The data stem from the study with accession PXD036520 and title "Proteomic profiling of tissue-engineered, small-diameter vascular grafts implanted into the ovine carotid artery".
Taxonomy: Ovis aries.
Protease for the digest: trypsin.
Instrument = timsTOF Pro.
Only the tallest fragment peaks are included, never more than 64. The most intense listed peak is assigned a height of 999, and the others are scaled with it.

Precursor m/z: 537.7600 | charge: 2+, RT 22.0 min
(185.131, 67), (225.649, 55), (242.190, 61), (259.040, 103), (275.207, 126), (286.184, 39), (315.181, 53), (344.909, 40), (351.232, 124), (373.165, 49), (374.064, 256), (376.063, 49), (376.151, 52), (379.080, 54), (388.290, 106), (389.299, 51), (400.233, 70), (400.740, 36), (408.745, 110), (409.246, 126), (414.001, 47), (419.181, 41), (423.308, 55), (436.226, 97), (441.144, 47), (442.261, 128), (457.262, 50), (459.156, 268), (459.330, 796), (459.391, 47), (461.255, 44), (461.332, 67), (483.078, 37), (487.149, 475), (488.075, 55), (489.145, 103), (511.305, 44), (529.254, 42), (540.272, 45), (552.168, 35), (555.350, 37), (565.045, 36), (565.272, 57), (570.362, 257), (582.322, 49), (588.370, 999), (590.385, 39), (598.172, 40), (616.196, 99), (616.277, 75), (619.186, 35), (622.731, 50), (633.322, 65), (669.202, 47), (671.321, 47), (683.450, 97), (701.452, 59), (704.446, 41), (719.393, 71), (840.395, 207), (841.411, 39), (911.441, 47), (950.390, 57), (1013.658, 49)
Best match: C(pyrocam)DDLEALKK
Confidence: leaning, 75%
Other candidates: none
Precursor neutral mass: 1073.505 Da
Peak assignments: 259.040 b2, 275.207 y2, 351.232 y6^2, 374.064 b3, 388.290 y3, 400.233 y7-17^2, 408.745 y7^2, 457.262 y8-18^2, 459.156 a4, 459.330 y4, 487.149 b4, 529.254 precursor-17^2, 570.362 y5-18, 588.370 y5, 598.172 b5-18, 616.196 b5, 683.450 y6-18, 701.452 y6